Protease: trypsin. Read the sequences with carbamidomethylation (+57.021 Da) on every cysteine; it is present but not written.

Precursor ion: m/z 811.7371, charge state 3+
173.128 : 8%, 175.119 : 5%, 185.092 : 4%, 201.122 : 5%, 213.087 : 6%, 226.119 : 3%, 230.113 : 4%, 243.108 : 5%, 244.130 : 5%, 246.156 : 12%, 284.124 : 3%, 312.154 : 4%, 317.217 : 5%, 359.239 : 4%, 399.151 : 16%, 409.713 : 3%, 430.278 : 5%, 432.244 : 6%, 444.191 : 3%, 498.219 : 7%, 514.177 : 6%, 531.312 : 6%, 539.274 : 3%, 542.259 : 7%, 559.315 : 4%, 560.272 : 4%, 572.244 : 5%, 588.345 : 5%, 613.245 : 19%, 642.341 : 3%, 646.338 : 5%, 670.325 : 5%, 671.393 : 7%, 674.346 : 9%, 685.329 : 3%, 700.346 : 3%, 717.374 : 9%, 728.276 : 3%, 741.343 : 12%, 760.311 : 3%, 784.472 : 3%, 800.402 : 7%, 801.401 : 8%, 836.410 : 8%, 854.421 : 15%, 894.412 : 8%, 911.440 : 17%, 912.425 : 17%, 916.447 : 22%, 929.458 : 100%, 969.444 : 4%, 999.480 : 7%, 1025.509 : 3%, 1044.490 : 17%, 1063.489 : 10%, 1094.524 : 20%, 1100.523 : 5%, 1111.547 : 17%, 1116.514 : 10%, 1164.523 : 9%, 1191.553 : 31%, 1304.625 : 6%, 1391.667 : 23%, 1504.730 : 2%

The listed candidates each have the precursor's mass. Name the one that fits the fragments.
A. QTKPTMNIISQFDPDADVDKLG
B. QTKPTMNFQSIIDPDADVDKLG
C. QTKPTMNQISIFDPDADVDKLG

C fits best.

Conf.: firm
Fragment annotation: 317.217 [y3], 432.244 [y4], 531.312 [y5], 646.338 [y6], 717.374 [y7], 1044.490 [y10], 1191.553 [y11], 1304.625 [y12], 1391.667 [y13], 230.113 [b2], 801.401 [b7], 929.458 [b8], 1504.730 [b13], 700.346 [y7-17], 213.087 [b2-17], 539.274 [b5-17], 670.325 [b6-17], 911.440 [b8-18], 912.425 [b8-17], 1025.509 [b9-17], 1111.547 [b10-18], 173.128 [int(IS-28)], 201.122 [int(IS)], 243.108 [int(NQ)], 244.130 [int(DK)], 284.124 [int(PDA)], 399.151 [int(DPDA)], 444.191 [int(PTMN)], 498.219 [int(PDADV)], 572.244 [int(PTMNQ)], 613.245 [int(PDADVD)], 685.329 [int(PTMNQI)]